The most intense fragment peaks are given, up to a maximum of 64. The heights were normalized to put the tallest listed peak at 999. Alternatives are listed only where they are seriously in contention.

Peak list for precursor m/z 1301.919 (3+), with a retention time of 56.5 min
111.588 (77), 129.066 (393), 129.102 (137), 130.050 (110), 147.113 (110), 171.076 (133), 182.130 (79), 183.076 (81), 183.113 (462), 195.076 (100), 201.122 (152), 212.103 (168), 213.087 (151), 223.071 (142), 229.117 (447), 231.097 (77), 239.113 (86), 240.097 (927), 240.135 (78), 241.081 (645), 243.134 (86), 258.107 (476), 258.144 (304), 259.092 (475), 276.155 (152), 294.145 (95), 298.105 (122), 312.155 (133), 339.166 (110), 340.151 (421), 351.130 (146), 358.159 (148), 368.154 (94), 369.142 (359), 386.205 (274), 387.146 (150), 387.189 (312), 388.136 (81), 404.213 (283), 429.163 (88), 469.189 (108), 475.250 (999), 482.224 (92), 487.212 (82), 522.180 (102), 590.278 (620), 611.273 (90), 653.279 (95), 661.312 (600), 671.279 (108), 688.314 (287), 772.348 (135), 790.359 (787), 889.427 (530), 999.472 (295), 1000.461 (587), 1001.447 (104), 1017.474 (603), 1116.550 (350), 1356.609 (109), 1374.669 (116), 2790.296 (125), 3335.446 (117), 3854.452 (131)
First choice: STEEQLEEQQQQEEEVEEVEVEQVQVEADAQEK picked at isotope +1
Confidence in the match: 0.90
Formula: C159H252N42O72 | Calculated mass: 3901.7349 Da | Share of listed intensity explained: 69% | Bonds covered: 10 of 32 | Species: Homo sapiens | Observed mass: 3902.735 Da (M+1 peak) | Order not shown by the fragments: S1-L6, E7-Q23, V24-Q25
Explained peaks: 129.10 [y1-H2O+], 147.11 [y1+], 171.08 [b2-H2O+], 201.12 [internal-EV-CO], 213.09 [internal-TE-H2O], 229.12 [internal-EV], 231.10 [internal-TE], 240.10 [internal-EQ-H2O], 241.08 [internal-EE-H2O], 243.13 [internal-LE], 258.11 [internal-EQ], 258.14 [y2-H2O+], 259.09 [internal-EE], 276.16 [y2+], 340.15 [internal-EEV-H2O], 358.16 [internal-EEV], 386.21 [y3-H2O+], 387.19 [y3-NH3+], 388.14 [internal-EEE], 404.21 [y3+], 429.16 [b4-H2O+], 475.25 [y4+], 590.28 [y5+], 661.31 [y6+], 688.31 [b6+], 772.35 [y7-H2O+], 790.36 [y7+], 889.43 [y8+], 999.47 [y9-H2O+], 1000.46 [y9-NH3+], 1116.55 [y10+]

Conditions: organism=Homo sapiens. Proteins were cut into peptides with trypsin. The experiment used HCD for fragmentation.